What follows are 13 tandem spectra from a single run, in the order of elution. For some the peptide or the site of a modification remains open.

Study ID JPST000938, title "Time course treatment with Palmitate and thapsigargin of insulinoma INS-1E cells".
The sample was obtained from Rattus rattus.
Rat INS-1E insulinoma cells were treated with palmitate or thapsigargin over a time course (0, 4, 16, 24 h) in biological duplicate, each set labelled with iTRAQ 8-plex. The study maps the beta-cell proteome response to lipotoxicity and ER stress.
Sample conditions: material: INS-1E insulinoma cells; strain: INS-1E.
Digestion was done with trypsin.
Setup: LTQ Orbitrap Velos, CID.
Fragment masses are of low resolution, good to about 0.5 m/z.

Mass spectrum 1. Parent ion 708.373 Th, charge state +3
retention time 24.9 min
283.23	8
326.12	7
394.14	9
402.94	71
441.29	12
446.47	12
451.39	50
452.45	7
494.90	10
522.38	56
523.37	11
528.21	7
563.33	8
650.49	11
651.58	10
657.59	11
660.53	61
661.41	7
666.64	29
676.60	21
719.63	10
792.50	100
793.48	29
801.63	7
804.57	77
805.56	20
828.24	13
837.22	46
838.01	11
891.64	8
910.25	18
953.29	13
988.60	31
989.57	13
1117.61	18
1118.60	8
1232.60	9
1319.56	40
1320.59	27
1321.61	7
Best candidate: [+304.2054]-EETGAPVEDSPGQAK[+304.2054] [high]
Bonds covered: 9 of 14
Assignments:
451.39,y1
522.38,y2
650.49,y3
326.12,y3²⁺
804.57,y5
402.94,y5²⁺
891.64,y6
446.47,y6²⁺
666.64,y10²⁺
563.33,b2
792.50,b5
988.60,b7
1117.61,b8
1232.60,b9
1319.56,b10
660.53,b10²⁺
801.63,b13²⁺
837.22,b14²⁺
657.59,y10-H2O²⁺
828.24,b14-H2O²⁺
494.90,b7²⁺ or y7-H2O²⁺
452.45,y1 iso1
523.37,y2 iso1
793.48,b5 iso1
805.56,y5 iso1
989.57,b7 iso1
1118.60,b8 iso1
1320.59,b10 iso1

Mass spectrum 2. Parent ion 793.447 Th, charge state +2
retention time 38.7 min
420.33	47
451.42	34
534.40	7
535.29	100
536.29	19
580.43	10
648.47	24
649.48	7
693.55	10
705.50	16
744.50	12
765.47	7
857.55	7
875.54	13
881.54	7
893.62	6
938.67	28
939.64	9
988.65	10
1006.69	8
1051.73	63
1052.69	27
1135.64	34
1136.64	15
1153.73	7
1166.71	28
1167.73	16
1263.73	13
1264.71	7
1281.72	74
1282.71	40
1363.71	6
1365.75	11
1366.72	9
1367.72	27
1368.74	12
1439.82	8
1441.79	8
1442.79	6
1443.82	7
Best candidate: [+304.2054]-DDLGSTLEK[+304.2054] [high]
Bonds covered: 7 of 8
Assignments:
451.42,y1
580.43,y2
693.55,y3
881.54,y5
938.67,y6
1051.73,y7
1166.71,y8
420.33,b1
535.29,b2
648.47,b3
705.50,b4
893.62,b6
1006.69,b7
1135.64,b8
875.54,b6-H2O
988.65,b7-H2O
536.29,b2 iso1
649.48,b3 iso1
939.64,y6 iso1
1052.69,y7 iso1
1136.64,b8 iso1
1167.73,y8 iso1

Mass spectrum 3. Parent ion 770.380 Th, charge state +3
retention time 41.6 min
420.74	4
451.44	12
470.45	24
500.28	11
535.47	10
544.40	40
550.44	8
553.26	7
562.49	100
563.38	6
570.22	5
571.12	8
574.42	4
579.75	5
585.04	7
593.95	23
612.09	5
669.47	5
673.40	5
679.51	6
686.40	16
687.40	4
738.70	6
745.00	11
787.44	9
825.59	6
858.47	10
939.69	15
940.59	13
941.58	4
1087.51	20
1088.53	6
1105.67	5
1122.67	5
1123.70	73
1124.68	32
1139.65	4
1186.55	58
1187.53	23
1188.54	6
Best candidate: [+304.2054]-YNGAMMDVWDAHYK[+304.2054] [fairly high]
Bonds covered: 4 of 13
Assignments:
451.44,y1
1123.70,y6
562.49,y6²⁺
612.09,y7²⁺
669.47,y8²⁺
1087.51,b7
544.40,b7²⁺
1186.55,b8
593.95,b8²⁺
1105.67,y6-H2O
535.47,b7-H2O²⁺
585.04,b8-H2O²⁺
1088.53,b7 iso1
1124.68,y6 iso1
1187.53,b8 iso1

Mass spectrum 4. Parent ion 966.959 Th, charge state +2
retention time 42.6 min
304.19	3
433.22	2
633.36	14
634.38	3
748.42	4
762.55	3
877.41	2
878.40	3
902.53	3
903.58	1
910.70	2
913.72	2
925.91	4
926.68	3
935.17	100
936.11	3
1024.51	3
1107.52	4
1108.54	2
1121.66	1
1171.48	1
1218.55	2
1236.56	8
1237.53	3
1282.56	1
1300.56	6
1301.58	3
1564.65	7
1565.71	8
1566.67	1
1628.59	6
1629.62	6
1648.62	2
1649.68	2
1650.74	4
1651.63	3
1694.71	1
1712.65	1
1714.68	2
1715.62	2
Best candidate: [+42.0106]-ASK[+304.2054]EM[+15.9949]FEDTVEER [high]
Bonds covered: 7 of 12
Assignments:
304.19,y2
433.22,y3
633.36,y5
748.42,y6
877.41,y7
1024.51,y8
1171.48,y9
762.55,b4
634.38,y5 iso1

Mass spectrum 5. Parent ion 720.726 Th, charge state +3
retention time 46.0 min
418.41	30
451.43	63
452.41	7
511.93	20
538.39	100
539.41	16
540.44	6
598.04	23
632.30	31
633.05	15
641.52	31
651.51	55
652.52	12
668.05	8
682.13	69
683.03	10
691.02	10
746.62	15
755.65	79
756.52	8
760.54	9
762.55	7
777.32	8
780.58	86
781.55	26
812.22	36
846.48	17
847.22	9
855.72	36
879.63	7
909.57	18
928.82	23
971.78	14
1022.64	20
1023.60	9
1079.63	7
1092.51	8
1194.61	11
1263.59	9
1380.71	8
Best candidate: [+304.2054]-ITDM[+15.9949]QLGDSVEISK[+304.2054] [high]
Bonds covered: 10 of 13
Assignments:
451.43,y1
538.39,y2
651.51,y3
780.58,y4
879.63,y5
418.41,b1
909.57,b5
1022.64,b6
511.93,b6²⁺
1079.63,b7
1194.61,b8
598.04,b8²⁺
641.52,b9²⁺
1380.71,b10
755.65,b11²⁺
812.22,b12²⁺
855.72,b13²⁺
762.55,y4-H2O
632.30,b9-H2O²⁺
682.13,b10-H2O²⁺
746.62,b11-H2O²⁺
846.48,b13-H2O²⁺
452.41,y1 iso1
539.41,y2 iso1
652.52,y3 iso1
1023.60,b6 iso1

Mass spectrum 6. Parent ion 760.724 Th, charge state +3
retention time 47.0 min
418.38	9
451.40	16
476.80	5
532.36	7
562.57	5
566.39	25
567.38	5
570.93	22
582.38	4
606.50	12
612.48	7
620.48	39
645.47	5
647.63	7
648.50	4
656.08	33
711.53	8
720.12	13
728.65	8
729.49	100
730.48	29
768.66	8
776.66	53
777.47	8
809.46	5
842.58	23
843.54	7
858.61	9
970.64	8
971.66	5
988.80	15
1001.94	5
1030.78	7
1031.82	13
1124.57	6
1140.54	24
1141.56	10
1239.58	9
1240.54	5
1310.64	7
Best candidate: none found

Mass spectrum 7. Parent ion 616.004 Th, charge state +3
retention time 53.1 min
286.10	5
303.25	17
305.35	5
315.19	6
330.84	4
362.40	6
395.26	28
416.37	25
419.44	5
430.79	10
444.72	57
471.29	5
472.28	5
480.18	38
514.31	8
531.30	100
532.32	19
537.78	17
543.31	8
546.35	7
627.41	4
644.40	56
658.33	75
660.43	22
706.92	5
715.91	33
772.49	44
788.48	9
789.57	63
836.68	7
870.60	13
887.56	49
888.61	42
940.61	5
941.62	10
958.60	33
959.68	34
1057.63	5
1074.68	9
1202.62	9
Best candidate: [+304.2054]-GGLQEVADQLDLQR [high]
Bonds covered: 12 of 13
Assignments:
303.25,y2
416.37,y3
531.30,y4
644.40,y5
772.49,y6
887.56,y7
444.72,y7²⁺
958.60,y8
1057.63,y9
362.40,b1
419.44,b2
660.43,b4
330.84,b4²⁺
789.57,b5
395.26,b5²⁺
959.68,b7
1074.68,b8
537.78,b8²⁺
1202.62,b9
715.91,b11²⁺
836.68,b13²⁺
627.41,y5-NH3
940.61,y8-H2O
870.60,b6-H2O
941.62,b7-H2O
706.92,b11-H2O²⁺
480.18,y8²⁺ or b7²⁺
658.33,b10²⁺ or y11²⁺

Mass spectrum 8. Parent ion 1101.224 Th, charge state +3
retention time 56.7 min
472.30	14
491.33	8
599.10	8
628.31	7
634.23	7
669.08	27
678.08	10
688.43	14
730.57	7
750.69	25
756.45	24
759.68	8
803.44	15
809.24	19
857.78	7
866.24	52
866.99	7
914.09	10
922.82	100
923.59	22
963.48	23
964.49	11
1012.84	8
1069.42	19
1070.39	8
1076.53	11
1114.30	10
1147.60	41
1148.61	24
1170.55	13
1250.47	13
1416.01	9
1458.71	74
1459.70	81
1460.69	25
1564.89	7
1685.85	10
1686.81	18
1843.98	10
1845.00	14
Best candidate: no confident match

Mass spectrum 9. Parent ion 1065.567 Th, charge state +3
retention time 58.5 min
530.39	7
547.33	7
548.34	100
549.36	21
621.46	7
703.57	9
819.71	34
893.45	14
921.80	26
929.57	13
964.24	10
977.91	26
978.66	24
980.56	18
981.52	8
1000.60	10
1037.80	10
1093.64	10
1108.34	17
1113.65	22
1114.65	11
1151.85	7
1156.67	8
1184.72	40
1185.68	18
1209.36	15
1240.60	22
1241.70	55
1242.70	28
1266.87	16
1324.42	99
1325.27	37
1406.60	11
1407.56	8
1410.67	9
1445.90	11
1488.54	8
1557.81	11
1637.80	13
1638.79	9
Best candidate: [+304.2054]-ERIPEALAGPPSDFGLFLSDDDPK[+304.2054] [high]
Bonds covered: 15 of 23
Assignments:
548.34,y2
893.45,y5
980.56,y6
1093.64,y7
547.33,y7²⁺
1240.60,y8
1410.67,y10
1557.81,y11
703.57,b3
929.57,b5
1000.60,b6
1113.65,b7
1184.72,b8
1241.70,b9
621.46,b9²⁺
1637.80,b13
819.71,b13²⁺
1108.34,b18²⁺
1151.85,b19²⁺
1209.36,b20²⁺
1266.87,b21²⁺
1324.42,b22²⁺
530.39,y2-H2O
1156.67,a8
977.91,b16²⁺ or y15²⁺
549.36,y2 iso1
981.52,y6 iso1
1114.65,b7 iso1
1185.68,b8 iso1
1242.70,b9 iso1
1638.79,b13 iso1

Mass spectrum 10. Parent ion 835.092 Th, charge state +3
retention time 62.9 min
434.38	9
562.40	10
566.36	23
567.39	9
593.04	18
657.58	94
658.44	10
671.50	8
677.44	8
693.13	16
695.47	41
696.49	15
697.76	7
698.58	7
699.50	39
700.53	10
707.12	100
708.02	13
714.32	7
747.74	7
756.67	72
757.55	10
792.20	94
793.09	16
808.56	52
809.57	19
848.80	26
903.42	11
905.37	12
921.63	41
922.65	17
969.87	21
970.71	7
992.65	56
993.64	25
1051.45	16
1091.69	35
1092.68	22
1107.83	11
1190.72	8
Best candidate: [+304.2054]-EQHPDSGEEVVALLEYLDR [high]
Bonds covered: 13 of 18
Assignments:
566.36,y4
695.47,y5
808.56,y6
921.63,y7
992.65,y8
1091.69,y9
1190.72,y10
903.42,y16²⁺
434.38,b1
562.40,b2
699.50,b3
593.04,b8²⁺
657.58,b9²⁺
707.12,b10²⁺
756.67,b11²⁺
792.20,b12²⁺
848.80,b13²⁺
905.37,b14²⁺
969.87,b15²⁺
1051.45,b16²⁺
1107.83,b17²⁺
677.44,y5-H2O
697.76,b10-H2O²⁺
747.74,b11-H2O²⁺
671.50,a3
567.39,y4 iso1
696.49,y5 iso1
700.53,b3 iso1
809.57,y6 iso1
922.65,y7 iso1
993.64,y8 iso1
1092.68,y9 iso1

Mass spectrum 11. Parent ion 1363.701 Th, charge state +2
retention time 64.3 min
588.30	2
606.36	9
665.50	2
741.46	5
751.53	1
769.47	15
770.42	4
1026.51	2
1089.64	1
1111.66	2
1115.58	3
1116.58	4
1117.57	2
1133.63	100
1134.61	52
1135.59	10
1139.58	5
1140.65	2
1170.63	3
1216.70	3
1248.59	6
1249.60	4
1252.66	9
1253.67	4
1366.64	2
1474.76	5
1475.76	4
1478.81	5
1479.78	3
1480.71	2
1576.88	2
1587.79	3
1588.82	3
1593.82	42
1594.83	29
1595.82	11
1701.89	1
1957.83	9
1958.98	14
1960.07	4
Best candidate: [+304.2054]-ATEYPC[+57.0215]LLILDPQNEFETLR [fairly high]
Bonds covered: 8 of 19
Assignments:
665.50,y5
1133.63,y9
1248.59,y10
1474.76,y12
1587.79,y13
1957.83,y16
606.36,b3
769.47,b4
1026.51,b6
1139.58,b7
1252.66,b8
1478.81,b10
1593.82,b11
1115.58,y9-H2O
588.30,b3-H2O
741.46,a4
770.42,b4 iso1
1134.61,y9 iso1
1140.65,b7 iso1
1249.60,y10 iso1
1253.67,b8 iso1
1475.76,y12 iso1
1479.78,b10 iso1
1588.82,y13 iso1
1594.83,b11 iso1

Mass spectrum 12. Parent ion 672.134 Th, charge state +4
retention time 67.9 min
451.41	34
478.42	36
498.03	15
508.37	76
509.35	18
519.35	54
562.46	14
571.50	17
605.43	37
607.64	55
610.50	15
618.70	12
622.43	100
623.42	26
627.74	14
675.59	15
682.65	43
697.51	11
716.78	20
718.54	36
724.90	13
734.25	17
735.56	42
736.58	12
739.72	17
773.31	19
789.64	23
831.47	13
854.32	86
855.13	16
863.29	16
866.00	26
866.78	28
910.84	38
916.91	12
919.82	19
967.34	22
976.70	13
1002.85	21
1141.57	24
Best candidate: [+304.2054]-TLYGDTGELIVEELLLNGK[+304.2054] [high]
Bonds covered: 13 of 18
Assignments:
451.41,y1
508.37,y2
622.43,y3
735.56,y4
610.50,y8²⁺
716.78,y10²⁺
773.31,y11²⁺
866.00,y13²⁺
916.91,y14²⁺
1002.85,y16²⁺
519.35,b2
478.42,b6²⁺
1141.57,b8
571.50,b8²⁺
627.74,b9²⁺
734.25,b11²⁺
863.29,b13²⁺
919.82,b14²⁺
605.43,y3-NH3
675.59,b10-H2O²⁺
724.90,b11-H2O²⁺
789.64,b12-H2O²⁺
509.35,y2 iso1
623.42,y3 iso1
736.58,y4 iso1

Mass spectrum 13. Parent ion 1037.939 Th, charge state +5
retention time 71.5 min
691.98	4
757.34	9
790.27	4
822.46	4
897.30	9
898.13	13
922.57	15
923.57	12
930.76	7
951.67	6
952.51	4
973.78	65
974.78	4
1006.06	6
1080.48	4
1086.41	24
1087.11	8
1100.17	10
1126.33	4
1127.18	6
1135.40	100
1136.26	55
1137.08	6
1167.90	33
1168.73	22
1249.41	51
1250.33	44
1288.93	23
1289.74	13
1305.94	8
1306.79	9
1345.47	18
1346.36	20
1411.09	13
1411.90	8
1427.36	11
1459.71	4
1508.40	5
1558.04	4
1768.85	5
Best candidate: no confident match